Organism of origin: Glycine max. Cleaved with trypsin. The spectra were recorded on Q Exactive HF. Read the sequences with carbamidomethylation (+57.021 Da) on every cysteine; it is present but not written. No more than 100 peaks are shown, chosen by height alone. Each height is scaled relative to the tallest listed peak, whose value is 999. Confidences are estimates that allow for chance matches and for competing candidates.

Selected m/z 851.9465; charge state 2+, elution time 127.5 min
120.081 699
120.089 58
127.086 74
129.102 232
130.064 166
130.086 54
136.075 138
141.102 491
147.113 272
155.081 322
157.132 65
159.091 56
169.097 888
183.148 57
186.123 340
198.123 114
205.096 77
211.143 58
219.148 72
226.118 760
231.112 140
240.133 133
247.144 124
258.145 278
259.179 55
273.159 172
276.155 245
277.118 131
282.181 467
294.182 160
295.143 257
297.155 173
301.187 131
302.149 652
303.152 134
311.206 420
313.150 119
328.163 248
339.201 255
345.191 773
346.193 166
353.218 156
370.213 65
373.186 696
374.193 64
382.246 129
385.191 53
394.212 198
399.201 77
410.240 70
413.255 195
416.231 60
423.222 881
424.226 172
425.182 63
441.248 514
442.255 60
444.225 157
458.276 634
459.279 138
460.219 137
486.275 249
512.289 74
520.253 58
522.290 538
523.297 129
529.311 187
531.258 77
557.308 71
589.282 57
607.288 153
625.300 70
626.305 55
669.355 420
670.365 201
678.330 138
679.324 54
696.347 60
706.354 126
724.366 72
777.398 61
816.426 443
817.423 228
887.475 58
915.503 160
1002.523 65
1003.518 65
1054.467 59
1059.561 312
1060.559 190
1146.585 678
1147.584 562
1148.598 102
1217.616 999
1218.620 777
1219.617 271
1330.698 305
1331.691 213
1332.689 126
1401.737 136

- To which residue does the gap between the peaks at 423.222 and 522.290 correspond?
  Between the peaks lies a gap of 99.068, matching valine (V), for which the residue mass is 99.068.

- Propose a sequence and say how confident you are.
  FGPALASGSVFFVFEK
Probability: 0.99

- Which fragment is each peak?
  y1 147.11, y2 276.16, y3 423.22, y4 522.29, y5 669.36, y6 816.43, y7 915.50, y8 1002.52, y9 1059.56, y10 1146.59, y11 1217.62, y12 1330.70, y13 1401.74, b2 205.10, b3 302.15, b4 373.19, b5 486.28, b6 557.31, y1-H2O 129.10, y1-NH3 130.09, y2-H2O 258.15, a4 345.19, a5 458.28, a6 529.31, internal-GP-CO 127.09, internal-PA-CO 141.10, internal-GP 155.08, internal-PA 169.10, internal-VF-CO 219.15, internal-GPA 226.12, internal-VF 247.14, internal-FE 277.12, internal-PAL 282.18, internal-FF 295.14, internal-GPAL 339.20, internal-PALA 353.22, internal-VFF 394.21, imm F 120.08, b3 13C 303.15, a4 13C 346.19, b4 13C 374.19, y3 13C 424.23, a5 13C 459.28, y4 13C 523.30, y6 13C 817.42, y8 13C 1003.52, y9 13C 1060.56, y10 13C 1147.58, y11 13C 1218.62, y11 13C2 1219.62, y12 13C 1331.69, y12 13C2 1332.69